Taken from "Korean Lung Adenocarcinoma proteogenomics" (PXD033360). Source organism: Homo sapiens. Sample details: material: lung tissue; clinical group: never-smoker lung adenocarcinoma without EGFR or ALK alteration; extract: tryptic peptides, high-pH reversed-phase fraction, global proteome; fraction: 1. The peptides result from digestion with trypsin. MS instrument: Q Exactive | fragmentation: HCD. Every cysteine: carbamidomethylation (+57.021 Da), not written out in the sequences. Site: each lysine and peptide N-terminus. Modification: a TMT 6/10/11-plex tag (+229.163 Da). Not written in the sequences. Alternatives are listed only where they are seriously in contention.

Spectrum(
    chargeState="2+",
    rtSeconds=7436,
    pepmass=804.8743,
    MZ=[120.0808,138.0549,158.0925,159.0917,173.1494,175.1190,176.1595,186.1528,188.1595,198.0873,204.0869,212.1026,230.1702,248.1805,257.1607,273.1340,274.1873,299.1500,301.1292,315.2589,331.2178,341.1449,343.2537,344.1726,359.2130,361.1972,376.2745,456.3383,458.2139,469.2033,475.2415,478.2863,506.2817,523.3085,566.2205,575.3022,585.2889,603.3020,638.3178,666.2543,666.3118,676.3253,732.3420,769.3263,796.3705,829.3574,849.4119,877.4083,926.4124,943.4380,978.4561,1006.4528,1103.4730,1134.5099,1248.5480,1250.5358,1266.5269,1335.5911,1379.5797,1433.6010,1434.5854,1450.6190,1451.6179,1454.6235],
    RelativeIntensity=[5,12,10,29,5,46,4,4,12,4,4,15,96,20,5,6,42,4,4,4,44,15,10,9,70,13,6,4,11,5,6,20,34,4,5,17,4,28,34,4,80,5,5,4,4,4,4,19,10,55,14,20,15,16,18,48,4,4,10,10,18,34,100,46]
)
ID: EFCPNEQNWR
How sure: 0.99
Mass error: -0.8 ppm; Cleavages seen: 8 of 9; Protein match: DnaJ homolog subfamily A member 4 (DNAJA4, Q8WW22); Location: 366-375; Taxon: Homo sapiens; Precursor neutral mass: 1607.734 Da
Annotated peaks:
  120.0808 imm F
  158.0925 y1-NH3
  159.0917 imm W
  175.1190 y1
  212.1026 internal PN
  230.1702 intact tag
  273.1340 internal NW-CO
  301.1292 internal NW
  331.2178 a1
  341.1449 internal PNE
  344.1726 y2-NH3
  359.2130 b1
  361.1972 y2
  458.2139 y3-NH3
  469.2033 internal PNEQ
  475.2415 y3
  478.2863 a2
  506.2817 b2
  585.2889 y4-H2O
  603.3020 y4
  638.3178 a3
  666.3118 b3
  732.3420 y5
  769.3263 internal PNEQNW
  829.3574 y6-NH3
  849.4119 a5
  877.4083 b5
  926.4124 y7-NH3
  943.4380 y7
  978.4561 a6
  1006.4528 b6
  1103.4730 y8
  1134.5099 b7
  1248.5480 b8
  1250.5358 y9